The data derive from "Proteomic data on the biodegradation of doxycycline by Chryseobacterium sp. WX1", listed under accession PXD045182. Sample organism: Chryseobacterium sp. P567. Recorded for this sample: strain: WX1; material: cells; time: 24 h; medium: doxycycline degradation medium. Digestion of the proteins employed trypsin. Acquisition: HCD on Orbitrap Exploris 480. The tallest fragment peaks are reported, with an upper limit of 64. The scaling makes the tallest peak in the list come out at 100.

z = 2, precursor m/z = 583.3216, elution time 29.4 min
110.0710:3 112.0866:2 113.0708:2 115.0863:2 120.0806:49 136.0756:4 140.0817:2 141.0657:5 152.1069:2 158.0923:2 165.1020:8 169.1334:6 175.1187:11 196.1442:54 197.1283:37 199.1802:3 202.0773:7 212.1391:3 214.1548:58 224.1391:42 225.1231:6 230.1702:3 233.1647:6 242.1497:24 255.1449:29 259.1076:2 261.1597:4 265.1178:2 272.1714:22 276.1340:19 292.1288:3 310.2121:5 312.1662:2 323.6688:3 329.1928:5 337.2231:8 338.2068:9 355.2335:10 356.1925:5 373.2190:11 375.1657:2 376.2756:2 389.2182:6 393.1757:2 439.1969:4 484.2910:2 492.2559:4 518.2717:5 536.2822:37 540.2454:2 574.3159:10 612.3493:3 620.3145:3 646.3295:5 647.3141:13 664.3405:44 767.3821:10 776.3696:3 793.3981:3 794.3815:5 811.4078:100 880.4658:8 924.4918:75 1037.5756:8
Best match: QLIFQYTPR
P(correct): 99%
Chemical formula: C55H84N14O14; Error: -0.4 ppm; Matched intensity: 78%; Backbone bonds with an ion: 8 of 8; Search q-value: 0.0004; Order not shown by the fragments: none
Peak annotations: {"112.09": "imm. R-NH3", "120.08": "imm. F", "136.08": "imm. Y", "158.09": "y1-NH3", "175.12": "y1", "214.15": "a2", "224.14": "b2-H2O", "225.12": "b2-NH3", "233.16": "internal IF-CO", "242.15": "b2", "255.14": "y2-NH3", "261.16": "internal IF", "265.12": "internal YT", "272.17": "y2", "276.13": "internal FQ", "292.13": "internal QY", "323.67": "y5-H2O^2", "337.22": "b3-H2O", "338.21": "b3-NH3", "355.23": "b3", "356.19": "y3-NH3", "373.22": "y3", "375.17": "internal QYT-H2O", "389.22": "internal IFQ", "393.18": "internal QYT", "439.20": "internal FQY", "484.29": "b4-H2O", "518.27": "y4-H2O", "536.28": "y4", "540.25": "internal FQYT", "574.32": "precursor-H2O^2", "612.35": "b5-H2O", "646.33": "y5-H2O", "647.31": "y5-NH3", "664.34": "y5", "793.40": "y6-H2O", "794.38": "y6-NH3", "811.41": "y6", "924.49": "y7", "1037.58": "y8"}